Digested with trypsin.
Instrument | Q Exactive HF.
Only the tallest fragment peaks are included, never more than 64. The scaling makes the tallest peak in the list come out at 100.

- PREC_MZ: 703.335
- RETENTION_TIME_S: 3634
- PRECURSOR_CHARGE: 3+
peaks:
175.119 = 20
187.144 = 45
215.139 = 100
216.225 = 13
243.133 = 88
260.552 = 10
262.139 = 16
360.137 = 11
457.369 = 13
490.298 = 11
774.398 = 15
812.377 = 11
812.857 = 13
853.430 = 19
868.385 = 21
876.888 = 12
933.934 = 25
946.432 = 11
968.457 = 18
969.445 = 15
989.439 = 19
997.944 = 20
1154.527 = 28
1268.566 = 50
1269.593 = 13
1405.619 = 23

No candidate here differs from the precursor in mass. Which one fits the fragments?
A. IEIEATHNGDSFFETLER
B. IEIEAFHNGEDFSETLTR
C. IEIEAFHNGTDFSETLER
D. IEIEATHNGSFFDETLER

Answer: B, IEIEAFHNGEDFSETLTR. For the b and y ions, the match counts are 5 for A, 11 for B, 8 for C and 5 for D.

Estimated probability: 99%
Labelled peaks:
  175.12 y1
  215.14 a2
  243.13 b2
  490.30 y4
  812.38 y14++
  853.43 y7
  868.39 y15-NH3++
  876.89 y15++
  968.46 y8
  989.44 y17-NH3++
  997.94 y17++
  1154.53 y10
  1268.57 y11
  1405.62 y12